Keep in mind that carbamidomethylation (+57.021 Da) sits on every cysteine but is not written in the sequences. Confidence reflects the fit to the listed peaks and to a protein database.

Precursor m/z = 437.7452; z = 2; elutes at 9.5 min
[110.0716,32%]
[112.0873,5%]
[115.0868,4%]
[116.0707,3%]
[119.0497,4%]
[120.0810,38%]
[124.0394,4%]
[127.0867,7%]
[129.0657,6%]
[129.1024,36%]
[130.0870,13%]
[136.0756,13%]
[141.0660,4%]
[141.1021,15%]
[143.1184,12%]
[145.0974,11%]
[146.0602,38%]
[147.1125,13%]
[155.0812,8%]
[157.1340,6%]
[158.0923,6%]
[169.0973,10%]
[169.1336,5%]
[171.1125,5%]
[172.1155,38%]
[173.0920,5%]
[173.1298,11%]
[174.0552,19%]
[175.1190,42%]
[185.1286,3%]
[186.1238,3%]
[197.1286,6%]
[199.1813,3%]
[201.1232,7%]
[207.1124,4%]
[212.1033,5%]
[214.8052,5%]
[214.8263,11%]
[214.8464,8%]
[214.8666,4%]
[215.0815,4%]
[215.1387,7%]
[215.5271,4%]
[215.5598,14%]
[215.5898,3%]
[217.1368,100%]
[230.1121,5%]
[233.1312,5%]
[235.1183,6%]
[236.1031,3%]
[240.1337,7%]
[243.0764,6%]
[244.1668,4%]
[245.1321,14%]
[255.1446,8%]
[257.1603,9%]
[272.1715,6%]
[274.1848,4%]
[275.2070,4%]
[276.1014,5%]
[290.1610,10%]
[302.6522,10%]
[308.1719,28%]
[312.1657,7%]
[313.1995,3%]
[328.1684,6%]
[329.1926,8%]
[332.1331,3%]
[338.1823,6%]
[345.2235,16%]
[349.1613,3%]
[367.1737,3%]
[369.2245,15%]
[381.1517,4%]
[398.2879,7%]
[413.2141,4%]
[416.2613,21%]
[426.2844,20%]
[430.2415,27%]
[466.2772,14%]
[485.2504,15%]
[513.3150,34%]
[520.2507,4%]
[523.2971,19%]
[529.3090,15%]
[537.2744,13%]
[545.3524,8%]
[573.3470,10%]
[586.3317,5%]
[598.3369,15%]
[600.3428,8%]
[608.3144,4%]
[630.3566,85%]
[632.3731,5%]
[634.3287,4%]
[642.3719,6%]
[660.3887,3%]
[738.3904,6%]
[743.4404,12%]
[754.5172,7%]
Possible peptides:
1. MITVTGPR (confidence 99%)
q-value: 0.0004
Source protein: Large ribosomal subunit protein uL6 alpha-beta domain-containing protein (LOC100845011, I1H1Z7)
Species: Brachypodium distachyon
Measured neutral mass: 873.476 Da
Order taken from the database: none
Ions assigned: 112.0873: imm(R-NH3) | 158.0923: y1-NH3 | 175.1190: y1 | 207.1124: y4-NH3++ | 217.1368: a2 | 245.1321: b2 | 255.1446: y2-NH3 | 272.1715: y2 | 312.1657: y3-NH3 | 328.1684: b3-H2O | 329.1926: y3 | 413.2141: y4-NH3 | 430.2415: y4 | 529.3090: y5 | 630.3566: y6 | 743.4404: y7

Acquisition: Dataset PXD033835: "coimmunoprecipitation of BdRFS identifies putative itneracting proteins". This sample is of Brachypodium distachyon origin. The study looks for proteins that interact with the Brachypodium distachyon Regulator of Stress and Flowering protein (BdRFS) in healthy leaf tissue. An N-terminally His-SUMO-tagged BdRFS, truncated by its first 45 residues to make it soluble, was used as bait for co-immunoprecipitation, and the eluted proteins were identified by LC-MS/MS. Conditions of this sample: material: leaf; health: healthy; extract: co-immunoprecipitation eluate, in-gel trypsin digest. Protease used: trypsin. Instrument = Q Exactive HF; fragmentation = HCD.